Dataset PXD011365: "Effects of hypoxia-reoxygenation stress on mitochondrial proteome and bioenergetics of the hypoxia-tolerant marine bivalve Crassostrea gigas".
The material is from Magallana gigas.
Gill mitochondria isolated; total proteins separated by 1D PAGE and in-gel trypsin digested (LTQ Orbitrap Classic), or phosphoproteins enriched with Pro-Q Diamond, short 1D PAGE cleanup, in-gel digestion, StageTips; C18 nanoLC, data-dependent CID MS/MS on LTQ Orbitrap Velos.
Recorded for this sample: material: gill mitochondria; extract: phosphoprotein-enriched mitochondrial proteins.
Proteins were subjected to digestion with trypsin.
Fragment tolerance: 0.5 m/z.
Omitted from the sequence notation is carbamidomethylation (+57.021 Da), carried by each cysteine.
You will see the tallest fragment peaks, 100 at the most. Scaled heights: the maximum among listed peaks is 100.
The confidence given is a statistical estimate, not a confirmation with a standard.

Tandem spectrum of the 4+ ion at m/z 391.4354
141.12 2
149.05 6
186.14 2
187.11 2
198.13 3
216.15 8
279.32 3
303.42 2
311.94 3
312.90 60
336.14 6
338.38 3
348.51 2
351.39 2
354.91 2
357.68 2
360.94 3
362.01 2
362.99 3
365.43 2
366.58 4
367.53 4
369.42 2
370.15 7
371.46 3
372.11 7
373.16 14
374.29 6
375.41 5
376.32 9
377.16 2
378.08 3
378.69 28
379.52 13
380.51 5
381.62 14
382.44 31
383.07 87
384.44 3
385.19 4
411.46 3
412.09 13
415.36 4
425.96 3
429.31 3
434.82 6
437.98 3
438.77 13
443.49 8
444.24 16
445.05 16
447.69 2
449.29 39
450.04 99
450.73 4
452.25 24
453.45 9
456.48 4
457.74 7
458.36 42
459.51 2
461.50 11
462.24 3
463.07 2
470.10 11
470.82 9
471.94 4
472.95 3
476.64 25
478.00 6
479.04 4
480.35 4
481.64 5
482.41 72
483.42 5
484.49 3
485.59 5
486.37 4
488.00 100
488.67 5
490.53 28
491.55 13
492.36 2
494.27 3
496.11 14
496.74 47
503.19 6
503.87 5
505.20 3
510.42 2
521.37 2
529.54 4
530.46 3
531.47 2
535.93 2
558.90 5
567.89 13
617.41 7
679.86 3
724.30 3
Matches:
* TNNVEHEDTGKYR - 0.99
Modifications: none; Calculated monoisotopic mass: 1561.7121 Da; Neutral mass: 1561.712 Da; Order not fixed by the main ion series: N3-V4, E5-D8, T9-R13
Peak labels: 312.90: y5 2+, 567.89: y9 2+, 450.04: y11 3+, 488.00: y12 3+, 216.15: b2, 429.31: b4, 470.10: b8 2+, 412.09: y10 3+ or b4-NH3